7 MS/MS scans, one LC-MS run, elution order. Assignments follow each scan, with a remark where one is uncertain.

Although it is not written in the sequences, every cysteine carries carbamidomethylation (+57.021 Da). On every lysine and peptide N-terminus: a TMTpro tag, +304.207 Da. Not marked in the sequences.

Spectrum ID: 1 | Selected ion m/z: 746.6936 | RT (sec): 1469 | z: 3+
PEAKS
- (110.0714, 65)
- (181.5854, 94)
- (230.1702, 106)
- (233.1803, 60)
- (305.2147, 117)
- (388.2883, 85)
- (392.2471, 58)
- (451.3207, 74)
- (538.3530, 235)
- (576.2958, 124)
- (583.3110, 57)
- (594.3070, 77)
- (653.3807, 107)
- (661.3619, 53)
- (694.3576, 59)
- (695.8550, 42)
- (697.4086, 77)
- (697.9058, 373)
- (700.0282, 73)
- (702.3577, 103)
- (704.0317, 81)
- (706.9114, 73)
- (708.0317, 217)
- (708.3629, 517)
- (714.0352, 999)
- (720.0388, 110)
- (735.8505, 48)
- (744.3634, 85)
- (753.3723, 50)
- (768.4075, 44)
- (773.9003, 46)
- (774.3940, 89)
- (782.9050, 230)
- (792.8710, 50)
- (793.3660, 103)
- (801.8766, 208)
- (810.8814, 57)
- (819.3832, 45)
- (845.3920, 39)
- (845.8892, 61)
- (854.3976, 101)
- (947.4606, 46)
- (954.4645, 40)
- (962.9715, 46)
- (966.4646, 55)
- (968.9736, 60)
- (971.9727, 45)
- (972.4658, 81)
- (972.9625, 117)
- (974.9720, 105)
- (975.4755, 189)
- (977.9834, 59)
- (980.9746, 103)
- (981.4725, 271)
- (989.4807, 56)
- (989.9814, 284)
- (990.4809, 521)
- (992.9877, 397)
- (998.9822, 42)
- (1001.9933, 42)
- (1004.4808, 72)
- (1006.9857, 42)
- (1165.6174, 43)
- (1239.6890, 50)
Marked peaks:
451.3207 → y1 +K
538.3530 → y2 +S
653.3807 → y3 +D
768.4075 → y4 +D
1165.6174 → y8
583.3110 → y8 2+
661.3619 → y9 2+ +R
782.9050 → y11 2+ +NE
392.2471 → b1 +S
773.9003 → y11-H2O 2+
774.3940 → y11-NH3 2+
576.2958 → b3-H3PO4
819.3832 → b5-H3PO4
975.4755 → b6-H3PO4
744.3634 → b11-H3PO4 2+
801.8766 → b12-H3PO4 2+
845.3920 → b13-H3PO4 2+
714.0352 → prec-H3PO4 3+
305.2147 → intact tag
845.8892 → b13-H3PO4 2+ isotope
Peptide: SS(+79.97)DNERGPSRDDSK (90%) or S(+79.97)SDNERGPSRDDSK (5%)
Same sequence; the site is what is uncertain.
Mods: phosphorylation on S2
Matched intensity: 36%
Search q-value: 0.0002

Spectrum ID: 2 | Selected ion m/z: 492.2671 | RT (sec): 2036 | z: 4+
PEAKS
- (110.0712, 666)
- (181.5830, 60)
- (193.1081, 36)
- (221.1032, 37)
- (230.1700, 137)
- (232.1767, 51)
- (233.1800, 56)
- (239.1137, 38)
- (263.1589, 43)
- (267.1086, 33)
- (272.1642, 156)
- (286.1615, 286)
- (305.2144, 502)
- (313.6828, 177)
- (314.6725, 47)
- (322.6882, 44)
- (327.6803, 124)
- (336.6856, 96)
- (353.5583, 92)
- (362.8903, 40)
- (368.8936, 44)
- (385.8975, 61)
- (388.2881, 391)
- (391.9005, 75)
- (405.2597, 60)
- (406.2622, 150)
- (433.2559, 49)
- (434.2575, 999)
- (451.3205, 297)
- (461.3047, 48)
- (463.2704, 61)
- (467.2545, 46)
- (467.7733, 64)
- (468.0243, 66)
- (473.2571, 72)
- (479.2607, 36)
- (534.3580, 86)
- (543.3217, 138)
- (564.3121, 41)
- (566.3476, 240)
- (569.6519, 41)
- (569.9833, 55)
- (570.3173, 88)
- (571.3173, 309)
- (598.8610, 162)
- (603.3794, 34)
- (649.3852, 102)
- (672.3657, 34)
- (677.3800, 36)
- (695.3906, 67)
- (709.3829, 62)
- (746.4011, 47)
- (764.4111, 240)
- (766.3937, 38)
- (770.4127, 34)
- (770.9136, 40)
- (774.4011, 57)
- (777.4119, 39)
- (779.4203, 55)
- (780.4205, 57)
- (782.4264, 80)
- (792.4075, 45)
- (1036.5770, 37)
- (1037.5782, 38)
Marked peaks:
451.3205 → y1 +K
566.3476 → y2 +D
695.3906 → y3 +E
434.2575 → b1 +E
571.3173 → b2 +H
286.1615 → b2 2+
672.3657 → b3 +T
336.6856 → b3 2+
368.8936 → b4 3+ +K
677.3800 → y3-H2O
764.4111 → y4-H3PO4
598.8610 → y5-H3PO4 2+
649.3852 → y6-H3PO4 2+
327.6803 → b3-H2O 2+
709.3829 → b7-H3PO4 2+
406.2622 → a1
543.3217 → a2
467.7733 → prec-H3PO4 4+
221.1032 → int HT-H2O
239.1137 → int HT
534.3580 → int TK
110.0712 → Imm-H
305.2144 → intact tag
468.0243 → prec-H3PO4 4+ isotope
Peptide: EHTKS(+79.97)EDK (98%)
Mods: phosphorylation on S5
Matched intensity: 64%
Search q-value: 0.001
Protein's organism: Plasmodium falciparum

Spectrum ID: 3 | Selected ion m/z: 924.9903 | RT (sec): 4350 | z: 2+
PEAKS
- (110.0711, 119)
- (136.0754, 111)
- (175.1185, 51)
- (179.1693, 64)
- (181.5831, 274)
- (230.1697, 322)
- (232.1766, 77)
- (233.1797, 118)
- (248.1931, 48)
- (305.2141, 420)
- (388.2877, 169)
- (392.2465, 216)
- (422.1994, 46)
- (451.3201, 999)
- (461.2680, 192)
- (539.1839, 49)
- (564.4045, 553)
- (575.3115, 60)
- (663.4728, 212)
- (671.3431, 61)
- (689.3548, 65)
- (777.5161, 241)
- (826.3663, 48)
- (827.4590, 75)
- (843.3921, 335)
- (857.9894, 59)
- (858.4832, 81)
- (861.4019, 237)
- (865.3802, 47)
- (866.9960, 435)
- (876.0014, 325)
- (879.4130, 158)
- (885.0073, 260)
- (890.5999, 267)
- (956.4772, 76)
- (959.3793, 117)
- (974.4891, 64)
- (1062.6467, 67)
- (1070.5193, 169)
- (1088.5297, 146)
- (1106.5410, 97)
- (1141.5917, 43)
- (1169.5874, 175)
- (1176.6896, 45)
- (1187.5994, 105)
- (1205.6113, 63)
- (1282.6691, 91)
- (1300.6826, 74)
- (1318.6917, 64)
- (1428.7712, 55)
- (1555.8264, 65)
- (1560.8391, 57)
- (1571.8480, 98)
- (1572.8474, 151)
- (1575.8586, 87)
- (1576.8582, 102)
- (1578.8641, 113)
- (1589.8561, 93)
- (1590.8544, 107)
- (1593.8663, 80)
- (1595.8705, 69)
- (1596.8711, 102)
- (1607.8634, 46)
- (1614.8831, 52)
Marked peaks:
451.3201 → y1 +K
564.4045 → y2 +I
663.4728 → y3 +V
777.5161 → y4 +N
890.5999 → y5 +I
1062.6467 → y7 +GD
1176.6896 → y8 +N
392.2465 → b1 +S
959.3793 → b6
461.2680 → b2-H3PO4
575.3115 → b3-H3PO4
689.3548 → b4-H3PO4
861.4019 → b6-H3PO4
974.4891 → b7-H3PO4
1088.5297 → b8-H3PO4
1187.5994 → b9-H3PO4
1300.6826 → b10-H3PO4
876.0014 → prec-H3PO4 2+
305.2141 → intact tag
Peptide: SS(+79.97)NNGDINVIK (98%)
Mods: phosphorylation on S2
Matched intensity: 47%
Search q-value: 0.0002
Protein's organism: Plasmodium falciparum

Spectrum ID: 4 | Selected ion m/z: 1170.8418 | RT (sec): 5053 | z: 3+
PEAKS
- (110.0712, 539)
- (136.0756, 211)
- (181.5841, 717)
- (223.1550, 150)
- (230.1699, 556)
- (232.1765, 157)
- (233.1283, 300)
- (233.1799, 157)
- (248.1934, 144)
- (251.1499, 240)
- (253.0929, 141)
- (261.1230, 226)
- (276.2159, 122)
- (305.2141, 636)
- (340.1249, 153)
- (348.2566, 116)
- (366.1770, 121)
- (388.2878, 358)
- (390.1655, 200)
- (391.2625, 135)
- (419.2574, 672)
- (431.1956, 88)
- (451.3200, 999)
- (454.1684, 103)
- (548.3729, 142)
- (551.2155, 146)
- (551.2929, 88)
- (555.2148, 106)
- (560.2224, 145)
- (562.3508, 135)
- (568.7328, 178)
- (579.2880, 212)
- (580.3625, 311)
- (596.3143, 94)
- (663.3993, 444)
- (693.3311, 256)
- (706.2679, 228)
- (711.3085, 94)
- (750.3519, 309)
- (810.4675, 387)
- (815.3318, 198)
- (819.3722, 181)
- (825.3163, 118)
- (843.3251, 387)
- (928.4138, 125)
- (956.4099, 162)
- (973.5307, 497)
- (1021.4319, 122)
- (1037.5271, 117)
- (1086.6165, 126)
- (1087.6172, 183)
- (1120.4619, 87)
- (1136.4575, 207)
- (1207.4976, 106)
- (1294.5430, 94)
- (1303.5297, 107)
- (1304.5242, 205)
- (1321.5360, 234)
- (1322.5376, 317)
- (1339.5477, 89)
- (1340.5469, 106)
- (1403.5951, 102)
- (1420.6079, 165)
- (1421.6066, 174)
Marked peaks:
451.3200 → y1 +K
580.3625 → y2 +E
1037.5271 → y5 +YFM(+15.99)
419.2574 → b1 +N
579.2880 → b2 +C
693.3311 → b3 +N
750.3519 → b4 +G
562.3508 → y2-H2O
663.3993 → y3-CH4SO
810.4675 → y4-CH4SO
973.5307 → y5-CH4SO
1086.6165 → y6-CH4SO
819.3722 → b5-H3PO4
1021.4319 → b7-H3PO4
1136.4575 → b8-H3PO4
1207.4976 → b9-H3PO4
1321.5360 → b10-H3PO4
1420.6079 → b11-H3PO4
391.2625 → a1
551.2929 → a2
340.1249 → int SDH
366.1770 → int DHL
390.1655 → int PYE
454.1684 → int NSDH
706.2679 → int PYENSD
110.0712 → Imm-H
136.0756 → Imm-Y
305.2141 → intact tag
1322.5376 → b10-H3PO4 isotope
1421.6066 → b11-H3PO4 isotope
Peptide: NCNGS(+79.97)SDDANVPYENSDHLYFM(+15.99)EK (75%) or NCNGSS(+79.97)DDANVPYENSDHLYFM(+15.99)EK (25%)
Same sequence; the site is what is uncertain.
Protein's organism: Plasmodium falciparum

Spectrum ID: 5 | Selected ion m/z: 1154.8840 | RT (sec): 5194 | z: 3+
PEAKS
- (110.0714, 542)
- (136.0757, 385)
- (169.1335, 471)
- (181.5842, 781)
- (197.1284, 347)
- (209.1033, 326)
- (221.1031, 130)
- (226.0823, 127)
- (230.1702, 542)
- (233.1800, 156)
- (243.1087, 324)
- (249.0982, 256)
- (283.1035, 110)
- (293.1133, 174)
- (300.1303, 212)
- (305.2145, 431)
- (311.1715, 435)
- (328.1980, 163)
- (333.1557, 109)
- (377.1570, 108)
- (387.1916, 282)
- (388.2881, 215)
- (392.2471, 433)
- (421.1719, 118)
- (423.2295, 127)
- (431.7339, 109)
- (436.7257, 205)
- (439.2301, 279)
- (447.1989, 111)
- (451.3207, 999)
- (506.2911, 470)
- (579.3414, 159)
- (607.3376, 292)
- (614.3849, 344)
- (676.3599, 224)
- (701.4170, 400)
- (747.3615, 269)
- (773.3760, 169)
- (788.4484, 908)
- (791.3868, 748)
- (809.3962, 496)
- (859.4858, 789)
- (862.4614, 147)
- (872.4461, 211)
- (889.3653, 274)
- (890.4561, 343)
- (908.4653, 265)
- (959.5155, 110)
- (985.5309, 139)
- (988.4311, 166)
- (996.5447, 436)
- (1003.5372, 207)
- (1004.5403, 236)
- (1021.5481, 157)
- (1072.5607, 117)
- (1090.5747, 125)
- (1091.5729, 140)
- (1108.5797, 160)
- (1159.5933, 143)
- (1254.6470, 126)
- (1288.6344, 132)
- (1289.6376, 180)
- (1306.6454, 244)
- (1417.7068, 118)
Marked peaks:
451.3207 → y1 +K
614.3849 → y2 +Y
701.4170 → y3 +S
788.4484 → y4 +S
859.4858 → y5 +A
996.5447 → y6 +H
392.2471 → b1 +S
506.2911 → b2 +N
607.3376 → b3 +T
809.3962 → b5 +SD
908.4653 → b6 +V
1021.5481 → b7 +L
1108.5797 → b8 +S
676.3599 → b4-H2O
791.3868 → b5-H2O
890.4561 → b6-H2O
1003.5372 → b7-H2O
1090.5747 → b8-H2O
1306.6454 → b10-H3PO4
579.3414 → a3
169.1335 → int PV-CO
197.1284 → int PV
209.1033 → int HA
243.1087 → int NQ
293.1133 → int YE
300.1303 → int NQG
311.1715 → int PVN
333.1557 → int QGF
421.1719 → int YEQ
439.2301 → int PVNQ
447.1989 → int NQGF
110.0714 → Imm-H
136.0757 → Imm-Y
305.2145 → intact tag
1004.5403 → b7-H2O isotope
1091.5729 → b8-H2O isotope
Peptide: SNTSDVLSS(+79.97)EPVNQGFYEQHASSYK (75%) or SNTSDVLS(+79.97)SEPVNQGFYEQHASSYK (15%) or SNTS(+79.97)DVLSSEPVNQGFYEQHASSYK (5%)
Same sequence; the site is what is uncertain.
Protein's organism: Plasmodium falciparum

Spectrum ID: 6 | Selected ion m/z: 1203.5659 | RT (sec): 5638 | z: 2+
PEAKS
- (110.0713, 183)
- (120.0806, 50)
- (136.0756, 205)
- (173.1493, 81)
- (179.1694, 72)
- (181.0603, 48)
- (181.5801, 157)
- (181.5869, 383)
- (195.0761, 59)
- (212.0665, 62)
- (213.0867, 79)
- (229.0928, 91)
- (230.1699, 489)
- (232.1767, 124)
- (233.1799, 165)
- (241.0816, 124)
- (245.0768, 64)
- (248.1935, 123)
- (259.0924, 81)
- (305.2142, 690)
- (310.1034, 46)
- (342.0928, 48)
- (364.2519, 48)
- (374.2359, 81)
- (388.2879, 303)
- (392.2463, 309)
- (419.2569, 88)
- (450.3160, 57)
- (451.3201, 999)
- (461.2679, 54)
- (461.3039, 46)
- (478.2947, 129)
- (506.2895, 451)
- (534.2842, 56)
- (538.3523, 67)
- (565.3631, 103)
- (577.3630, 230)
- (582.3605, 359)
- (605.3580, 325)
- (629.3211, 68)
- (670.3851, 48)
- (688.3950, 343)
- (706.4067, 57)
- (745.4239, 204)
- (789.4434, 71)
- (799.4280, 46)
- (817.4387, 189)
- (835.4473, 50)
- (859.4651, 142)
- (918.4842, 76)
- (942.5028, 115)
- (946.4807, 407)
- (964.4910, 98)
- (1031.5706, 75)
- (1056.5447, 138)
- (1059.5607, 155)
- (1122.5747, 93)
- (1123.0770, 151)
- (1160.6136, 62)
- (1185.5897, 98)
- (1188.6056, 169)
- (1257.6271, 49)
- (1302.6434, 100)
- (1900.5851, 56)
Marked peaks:
451.3201 → y1 +K
582.3605 → y2 +M
745.4239 → y3 +Y
859.4651 → y4 +N
392.2463 → b1 +S
506.2895 → b2 +N
605.3580 → b3 +V
942.5028 → y5-CH4SO
1056.5447 → y6-CH4SO
1185.5897 → y7-CH4SO
688.3950 → b4-H3PO4
817.4387 → b5-H3PO4
946.4807 → b6-H3PO4
1059.5607 → b7-H3PO4
1188.6056 → b8-H3PO4
1302.6434 → b9-H3PO4
364.2519 → a1
478.2947 → a2
577.3630 → a3
241.0816 → int EE-H2O
259.0924 → int EE
136.0756 → Imm-Y
305.2142 → intact tag
Peptide: SNVT(+79.97)EELENM(+15.99)NYMK (99%)
Mods: phosphorylation on T4 and oxidation on M10
Matched intensity: 59%
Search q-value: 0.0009
Protein's organism: Plasmodium falciparum

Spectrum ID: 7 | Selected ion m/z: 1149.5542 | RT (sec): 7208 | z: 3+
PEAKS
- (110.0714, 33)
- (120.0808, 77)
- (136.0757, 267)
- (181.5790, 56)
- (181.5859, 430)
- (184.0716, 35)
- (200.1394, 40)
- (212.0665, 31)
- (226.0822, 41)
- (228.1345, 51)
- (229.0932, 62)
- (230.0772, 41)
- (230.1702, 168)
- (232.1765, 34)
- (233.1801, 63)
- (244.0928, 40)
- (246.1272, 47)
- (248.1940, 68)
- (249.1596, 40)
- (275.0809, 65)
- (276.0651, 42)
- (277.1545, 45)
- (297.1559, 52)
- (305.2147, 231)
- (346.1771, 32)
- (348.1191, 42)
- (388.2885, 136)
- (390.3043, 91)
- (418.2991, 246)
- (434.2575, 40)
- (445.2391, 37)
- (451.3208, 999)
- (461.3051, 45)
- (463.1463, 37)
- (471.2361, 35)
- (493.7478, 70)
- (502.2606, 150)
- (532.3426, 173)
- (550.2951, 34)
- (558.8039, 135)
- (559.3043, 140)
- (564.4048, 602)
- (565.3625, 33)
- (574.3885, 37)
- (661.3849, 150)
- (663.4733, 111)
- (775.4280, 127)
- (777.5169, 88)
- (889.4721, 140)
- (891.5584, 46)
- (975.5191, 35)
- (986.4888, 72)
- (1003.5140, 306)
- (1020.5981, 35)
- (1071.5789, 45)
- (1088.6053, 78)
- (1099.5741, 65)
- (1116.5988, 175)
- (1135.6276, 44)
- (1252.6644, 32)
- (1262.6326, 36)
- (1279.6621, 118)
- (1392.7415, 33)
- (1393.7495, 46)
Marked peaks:
451.3208 → y1 +K
564.4048 → y2 +I
663.4733 → y3 +V
777.5169 → y4 +N
891.5584 → y5 +N
1020.5981 → y6 +E
1135.6276 → y7 +D
418.2991 → b1 +L
532.3426 → b2 +N
661.3849 → b3 +E
775.4280 → b4 +N
889.4721 → b5 +N
1003.5140 → b6 +N
1116.5988 → b7 +L
1279.6621 → b8 +Y
1392.7415 → b9 +L
986.4888 → b6-NH3
1099.5741 → b7-NH3
1262.6326 → b8-NH3
390.3043 → a1
975.5191 → a6
1088.6053 → a7
200.1394 → int NL-CO
226.0822 → int NE-H2O
228.1345 → int NL
229.0932 → int NN
244.0928 → int NE
249.1596 → int LY-CO
275.0809 → int NC
277.1545 → int LY
136.0757 → Imm-Y
305.2147 → intact tag
1393.7495 → b9 isotope
Peptide: LNENNNLYLNCLS(+79.97)DSYDENNVIK (35%) or LNENNNLYLNCLSDSY(+79.97)DENNVIK (30%) or LNENNNLYLNCLSDS(+79.97)YDENNVIK (30%)
Same sequence; the site is what is uncertain.
Protein's organism: Plasmodium falciparum

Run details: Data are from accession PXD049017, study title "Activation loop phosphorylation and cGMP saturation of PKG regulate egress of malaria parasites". Material from Plasmodium falciparum 3D7 was analysed. The study examines how stimulation loop phosphorylation (T695) and cGMP binding regulate the Plasmodium falciparum cGMP-dependent protein kinase PKG during egress. Schizonts from a PKG-GFP control line and rapamycin-treated T695A and T695E mutant lines were synchronised with compound 2, released for 15 minutes, and profiled by TMTpro 18-plex phosphoproteomics. All conditions are mixed in each run. The digestion used trypsin. Acquired on Orbitrap Eclipse with HCD.